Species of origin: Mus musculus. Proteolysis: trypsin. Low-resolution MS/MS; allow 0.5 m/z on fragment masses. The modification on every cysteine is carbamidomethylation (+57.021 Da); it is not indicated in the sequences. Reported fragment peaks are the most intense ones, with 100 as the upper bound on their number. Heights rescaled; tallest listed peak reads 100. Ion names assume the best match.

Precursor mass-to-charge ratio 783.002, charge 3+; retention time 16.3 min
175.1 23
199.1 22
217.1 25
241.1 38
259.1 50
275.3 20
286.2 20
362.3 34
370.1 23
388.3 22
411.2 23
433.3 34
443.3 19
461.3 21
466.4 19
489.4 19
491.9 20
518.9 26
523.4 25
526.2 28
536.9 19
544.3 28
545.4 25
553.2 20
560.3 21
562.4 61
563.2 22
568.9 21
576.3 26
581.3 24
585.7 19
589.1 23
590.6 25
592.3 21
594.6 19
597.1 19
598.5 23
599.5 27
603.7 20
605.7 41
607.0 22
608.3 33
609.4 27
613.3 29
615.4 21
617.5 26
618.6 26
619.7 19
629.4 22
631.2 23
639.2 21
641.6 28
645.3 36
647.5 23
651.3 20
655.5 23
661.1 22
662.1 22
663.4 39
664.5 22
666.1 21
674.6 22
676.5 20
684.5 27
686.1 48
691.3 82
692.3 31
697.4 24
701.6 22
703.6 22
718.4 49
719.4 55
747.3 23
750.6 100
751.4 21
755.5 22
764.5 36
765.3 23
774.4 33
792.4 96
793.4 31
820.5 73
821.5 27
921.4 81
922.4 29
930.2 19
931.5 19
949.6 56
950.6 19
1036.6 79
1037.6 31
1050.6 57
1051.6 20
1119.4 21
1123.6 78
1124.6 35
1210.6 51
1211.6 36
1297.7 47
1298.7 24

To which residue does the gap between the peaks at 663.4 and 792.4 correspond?
Measured gap 129.0 versus residue mass 129.0: a match to glutamate (E).

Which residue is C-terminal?
It is lysine (K).

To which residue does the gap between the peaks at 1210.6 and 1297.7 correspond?
Difference 87.1, in line with serine (S) (residue mass 87.0).

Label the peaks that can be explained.
mz,ion
275.3,y2 +KK
362.3,y3 +S
433.3,y4 +A
562.4,y5 +E
691.3,y6 +E
820.5,y7 +E
949.6,y8 +E
1036.6,y9 +S
1123.6,y10 +S
1210.6,y11 +S
605.7,y11^2
1297.7,y12 +S
930.2,y17^2
489.4,b5
576.3,b6 +S
663.4,b7 +S
792.4,b8 +E
921.4,b9 +E
1050.6,b10 +E
764.5,b15^2
931.5,y8-18
774.4,b8-18
647.5,b13-18^2
755.5,b15-18^2
461.3,b9^2 or a5
692.3,y6 isotope
793.4,b8 isotope
821.5,y7 isotope
922.4,b9 isotope
950.6,y8 isotope
1037.6,y9 isotope
1051.6,b10 isotope
1124.6,y10 isotope
1211.6,y11 isotope
1298.7,y12 isotope

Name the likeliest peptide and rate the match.
KADSSSSEEESSSSEEEEASKK
P(correct): 99%

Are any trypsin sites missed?
2, on the C-terminal side of K1 and K21.

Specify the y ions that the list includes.
y2, y3, y4, y5, y6, y7, y8, y9, y10, y11, y12 and y17.

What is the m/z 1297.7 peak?
m/z 1297.7: y12, the last 12 residues (SSSSEEEEASKK), charge 1+.

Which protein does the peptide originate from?
Nucleolar and coiled-body phosphoprotein 1 (Nolc1, E9Q5C9), residues 426 to 447.